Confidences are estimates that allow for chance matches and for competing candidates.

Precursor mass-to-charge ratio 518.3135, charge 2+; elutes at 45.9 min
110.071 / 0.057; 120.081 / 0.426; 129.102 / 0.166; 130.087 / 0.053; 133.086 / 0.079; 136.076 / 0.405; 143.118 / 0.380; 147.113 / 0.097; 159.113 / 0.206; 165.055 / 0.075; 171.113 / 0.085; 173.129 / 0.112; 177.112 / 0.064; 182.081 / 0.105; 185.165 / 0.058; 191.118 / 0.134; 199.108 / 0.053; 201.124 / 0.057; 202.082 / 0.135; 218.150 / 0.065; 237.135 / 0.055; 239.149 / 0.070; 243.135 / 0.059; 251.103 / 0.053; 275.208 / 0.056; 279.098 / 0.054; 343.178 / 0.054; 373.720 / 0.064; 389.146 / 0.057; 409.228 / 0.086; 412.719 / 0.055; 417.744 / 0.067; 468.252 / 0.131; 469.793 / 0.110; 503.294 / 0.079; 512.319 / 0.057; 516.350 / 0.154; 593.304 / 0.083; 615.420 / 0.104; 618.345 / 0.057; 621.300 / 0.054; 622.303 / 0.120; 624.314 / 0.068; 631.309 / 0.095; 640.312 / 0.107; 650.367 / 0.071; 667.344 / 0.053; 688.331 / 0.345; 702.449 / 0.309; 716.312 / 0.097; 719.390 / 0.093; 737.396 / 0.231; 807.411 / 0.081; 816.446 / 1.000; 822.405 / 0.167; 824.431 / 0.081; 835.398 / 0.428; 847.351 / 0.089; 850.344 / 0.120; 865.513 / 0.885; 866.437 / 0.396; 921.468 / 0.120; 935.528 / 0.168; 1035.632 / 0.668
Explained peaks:
865.513 → y7
136.076 → Y immonium
143.118 → a2
702.449 → y6
129.102 → y1-H2O
516.350 → y4
615.420 → y5
147.113 → y1
171.113 → b2
275.208 → y2
130.087 → y1-NH3
Possible sequences:
1. GIYSVIQKK (99%)
Mods: none | Chemical formula: C48H82N12O13 | Calculated monoisotopic mass: 1034.6124 Da | Precursor mass error: +0.0 ppm | Intensity explained: 27% | Protein match: Lymphocyte antigen 75 (LY75, O60449) | Location: 1404-1412 | Residues the ladder does not order: G1-I2, I6-Q7

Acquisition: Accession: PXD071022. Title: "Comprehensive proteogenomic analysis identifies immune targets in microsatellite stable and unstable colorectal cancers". The sample derives from Homo sapiens. Sample preparation did not include digestion with a protease. Instrument used: Orbitrap Ascend.